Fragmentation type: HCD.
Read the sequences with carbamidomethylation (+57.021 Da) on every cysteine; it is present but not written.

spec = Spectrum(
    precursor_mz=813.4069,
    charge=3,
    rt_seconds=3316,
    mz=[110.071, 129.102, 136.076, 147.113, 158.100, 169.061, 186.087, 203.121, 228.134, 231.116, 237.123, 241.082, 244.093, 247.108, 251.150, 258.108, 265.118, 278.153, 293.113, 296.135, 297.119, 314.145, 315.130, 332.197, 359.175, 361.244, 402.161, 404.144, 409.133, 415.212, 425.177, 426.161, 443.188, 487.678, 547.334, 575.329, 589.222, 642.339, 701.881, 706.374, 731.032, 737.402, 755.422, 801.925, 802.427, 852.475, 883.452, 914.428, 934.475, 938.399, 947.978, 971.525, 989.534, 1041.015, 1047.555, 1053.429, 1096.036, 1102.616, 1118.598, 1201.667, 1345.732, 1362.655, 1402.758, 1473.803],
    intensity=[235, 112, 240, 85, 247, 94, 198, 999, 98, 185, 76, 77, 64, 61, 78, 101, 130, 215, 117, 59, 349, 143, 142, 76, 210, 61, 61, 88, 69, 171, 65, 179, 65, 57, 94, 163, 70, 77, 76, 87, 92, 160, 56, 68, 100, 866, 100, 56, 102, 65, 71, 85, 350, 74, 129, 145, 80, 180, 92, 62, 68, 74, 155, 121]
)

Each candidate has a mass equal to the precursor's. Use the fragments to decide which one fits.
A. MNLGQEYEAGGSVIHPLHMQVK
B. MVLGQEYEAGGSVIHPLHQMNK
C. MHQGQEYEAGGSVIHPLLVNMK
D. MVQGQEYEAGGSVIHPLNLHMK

D (MVQGQEYEAGGSVIHPLNLHMK). Matched b and y fragment ions: 16 for A, 2 for B, 2 for C and 18 for D.

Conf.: almost certain
Annotation:
- 110.071: immonium H
- 129.102: y1-H2O
- 136.076: immonium Y
- 147.113: y1
- 186.087: int(QG)
- 203.121: a2
- 228.134: int(VQ)
- 231.116: b2
- 251.150: int(IH)
- 258.108: int(QE)
- 265.118: int(EY-CO)
- 278.153: y2
- 293.113: int(EY)
- 297.119: int(GQE-H2O)
- 314.145: int(QGQ)
- 315.130: int(GQE)
- 359.175: b3
- 415.212: y3
- 443.188: int(QGQE)
- 575.329: int(PLNLH)
- 642.339: y5
- 701.881: y13²⁺
- 706.374: int(PLNLHM)
- 737.402: y14²⁺
- 755.422: y6
- 801.925: y15²⁺
- 802.427: y15²⁺ M+1
- 852.475: y7
- 883.452: y16²⁺
- 947.978: y17²⁺
- 989.534: y8
- 1096.036: y20-NH3²⁺
- 1102.616: y9
- 1345.732: y12
- 1402.758: y13
- 1473.803: y14